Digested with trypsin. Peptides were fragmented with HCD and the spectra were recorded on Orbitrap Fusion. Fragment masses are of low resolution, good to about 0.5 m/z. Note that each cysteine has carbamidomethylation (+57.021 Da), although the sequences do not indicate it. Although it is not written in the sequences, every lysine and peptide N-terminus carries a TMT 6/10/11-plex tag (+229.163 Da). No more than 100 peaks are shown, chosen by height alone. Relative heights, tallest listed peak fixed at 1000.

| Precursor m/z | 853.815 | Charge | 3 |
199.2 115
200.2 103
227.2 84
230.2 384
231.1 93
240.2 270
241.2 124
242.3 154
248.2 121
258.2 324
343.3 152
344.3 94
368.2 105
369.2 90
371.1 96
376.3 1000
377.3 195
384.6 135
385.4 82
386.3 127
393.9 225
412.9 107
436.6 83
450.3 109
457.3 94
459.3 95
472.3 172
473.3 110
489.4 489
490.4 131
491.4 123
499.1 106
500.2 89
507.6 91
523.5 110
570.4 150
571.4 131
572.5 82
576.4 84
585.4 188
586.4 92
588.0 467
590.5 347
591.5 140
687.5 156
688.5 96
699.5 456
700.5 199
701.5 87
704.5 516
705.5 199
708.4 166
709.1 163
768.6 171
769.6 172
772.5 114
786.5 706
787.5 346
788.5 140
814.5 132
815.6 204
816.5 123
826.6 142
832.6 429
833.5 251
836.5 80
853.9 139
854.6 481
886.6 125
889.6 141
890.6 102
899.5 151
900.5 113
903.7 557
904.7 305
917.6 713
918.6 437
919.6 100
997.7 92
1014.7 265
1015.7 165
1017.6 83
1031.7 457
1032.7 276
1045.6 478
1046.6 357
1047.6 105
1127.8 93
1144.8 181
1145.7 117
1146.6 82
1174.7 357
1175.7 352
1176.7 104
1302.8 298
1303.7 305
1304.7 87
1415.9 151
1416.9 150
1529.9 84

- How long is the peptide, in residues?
  It contains 18 residues.

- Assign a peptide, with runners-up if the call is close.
  1. LELNSMQEQLIQAQNTLK (0.99)

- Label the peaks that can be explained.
  b1 (343.3), y1 (376.3), y1 isotope (377.3), b2 (472.3), y2 (489.4), y2 isotope (490.4), b3 (585.4), b3 isotope (586.4), b8++ (588.0), y3 (590.5), y3 isotope (591.5), y4-NH3 (687.5), b4 or b10-H2O++ (699.5), y4 (704.5), y4 isotope (705.5), b10++ (708.4), b5-H2O (768.6), b5 (786.5), b5 isotope (787.5), y5-H2O (814.5), y5-NH3 (815.6), y5-NH3 isotope (816.5), y5 (832.6), y5 isotope (833.5), y6-NH3 (886.6), a6 (889.6), b6-H2O (899.5), y6 (903.7), y6 isotope (904.7), b6 (917.6), b6 isotope (918.6), y7-NH3 (1014.7), y7-NH3 isotope (1015.7), a7 (1017.6), y7 (1031.7), y7 isotope (1032.7), b7 (1045.6), b7 isotope (1046.6), y8 (1144.8), y8 isotope (1145.7), b8 (1174.7), b9 (1302.8), b9 isotope (1303.7), b10 (1415.9), b10 isotope (1416.9)

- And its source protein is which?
  Early endosome antigen 1 (EEA1, Q15075), residues 931 to 948.

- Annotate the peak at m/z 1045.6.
  m/z 1045.6 = b7; the first 7 residues (LELNSMQ), charge 1+.

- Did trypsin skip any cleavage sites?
  Count: 0.